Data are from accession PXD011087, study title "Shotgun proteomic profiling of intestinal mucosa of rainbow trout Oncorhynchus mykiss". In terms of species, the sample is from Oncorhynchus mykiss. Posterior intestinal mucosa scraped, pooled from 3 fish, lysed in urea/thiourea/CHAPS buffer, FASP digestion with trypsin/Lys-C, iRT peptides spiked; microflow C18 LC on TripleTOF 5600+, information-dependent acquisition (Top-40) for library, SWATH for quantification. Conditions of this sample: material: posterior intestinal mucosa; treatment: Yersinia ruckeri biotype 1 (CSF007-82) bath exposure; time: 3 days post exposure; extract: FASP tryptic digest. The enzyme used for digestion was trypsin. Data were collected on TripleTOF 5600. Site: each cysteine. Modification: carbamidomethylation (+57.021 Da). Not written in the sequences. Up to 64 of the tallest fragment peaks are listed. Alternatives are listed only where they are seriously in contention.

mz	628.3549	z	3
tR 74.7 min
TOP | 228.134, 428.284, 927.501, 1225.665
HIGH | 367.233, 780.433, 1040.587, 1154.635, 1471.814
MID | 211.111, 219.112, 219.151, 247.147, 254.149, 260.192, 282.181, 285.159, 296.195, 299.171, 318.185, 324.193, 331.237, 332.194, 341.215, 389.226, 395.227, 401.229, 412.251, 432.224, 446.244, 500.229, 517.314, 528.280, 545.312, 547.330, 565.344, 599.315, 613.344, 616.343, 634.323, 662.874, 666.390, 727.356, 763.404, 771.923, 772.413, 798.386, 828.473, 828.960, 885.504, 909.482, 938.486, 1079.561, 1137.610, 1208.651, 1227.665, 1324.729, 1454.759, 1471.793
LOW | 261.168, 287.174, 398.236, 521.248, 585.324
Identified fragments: y2+ +LK (260.192), y3+ +A (331.237), y4+ +P (428.284), y5+ +H (565.344), y6+ +T (666.390), y7+ +N (780.433), y8+ +F (927.501), y9+ +L (1040.587), y10+ +N (1154.635), y11+ +A (1225.665), y11++ (613.344), y12+ +V (1324.729), y12++ (662.874), y13+ +F (1471.814), y14++ +A (771.923), y15++ +L (828.473), y16++ +N (885.504), b2+ +LN (228.134), b3+ +L (341.215), b4+ +A (412.251), y7-NH3+ (763.404), y8-H2O+ (909.482), y10-NH3+ (1137.610), y11-NH3+ (1208.651), y13-NH3+ (1454.759), b2-NH3+ (211.111), b3-NH3+ (324.193), b4-NH3+ (395.227), int(AF) (219.112), int(PAL) (282.181), int(NLA) (299.171), int(LAF) (332.194), int(VANL) (398.236), int(FVAN) (432.224)
Assignment: LNLAFVANLFNTHPALK
Confidence: 99%
Modifications: none
Error: -1.9 ppm
Explained intensity: 76%
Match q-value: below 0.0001